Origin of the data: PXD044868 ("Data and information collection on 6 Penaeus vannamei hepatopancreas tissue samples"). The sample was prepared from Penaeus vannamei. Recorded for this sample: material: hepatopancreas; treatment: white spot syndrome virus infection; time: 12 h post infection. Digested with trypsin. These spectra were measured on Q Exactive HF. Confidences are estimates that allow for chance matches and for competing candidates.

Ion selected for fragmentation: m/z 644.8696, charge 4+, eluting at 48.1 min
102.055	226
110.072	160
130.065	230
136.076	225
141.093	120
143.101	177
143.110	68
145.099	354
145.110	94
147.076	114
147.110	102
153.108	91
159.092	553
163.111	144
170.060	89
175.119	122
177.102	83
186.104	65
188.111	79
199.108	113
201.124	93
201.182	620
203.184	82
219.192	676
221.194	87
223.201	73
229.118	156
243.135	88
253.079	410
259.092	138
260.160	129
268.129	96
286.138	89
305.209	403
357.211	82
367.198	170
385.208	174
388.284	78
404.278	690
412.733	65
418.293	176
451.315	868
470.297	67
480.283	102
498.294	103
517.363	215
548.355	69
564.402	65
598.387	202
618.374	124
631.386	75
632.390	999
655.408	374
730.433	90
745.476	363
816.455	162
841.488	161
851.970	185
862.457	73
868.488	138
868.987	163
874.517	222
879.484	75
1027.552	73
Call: (+304.21)-VLDLEAGDK(+304.21)GEWGFK(+304.21), probability 99%
Chemical formula: C97[13C]21H186N27[15N]3O33
Monoisotopic mass: 2575.4414 Da
Share of listed intensity explained: 48%
Source protein: COP9 signalosome complex subunit 2 (C7M84_008313, A0A3R7SSM7)
Species: Penaeus vannamei
Residues the ladder does not order: G7-D8, G10-E11
Peaks accounted for: b3 (632.390), y1 (451.315), b1 (404.278), immonium W (159.092), y3 (655.408), b4 (745.476), immonium E (102.055), b5 (874.517), b2 (517.363), y2 (598.387), y10++ (851.970), b11++ isotope (868.987), y9++ (816.455), y4 (841.488), internal-LD (229.118), b11++ (868.488), internal-LD-CO (201.124), y7++ (730.433), internal-LE (243.135), y6 (1027.552), y4-NH3++ (412.733)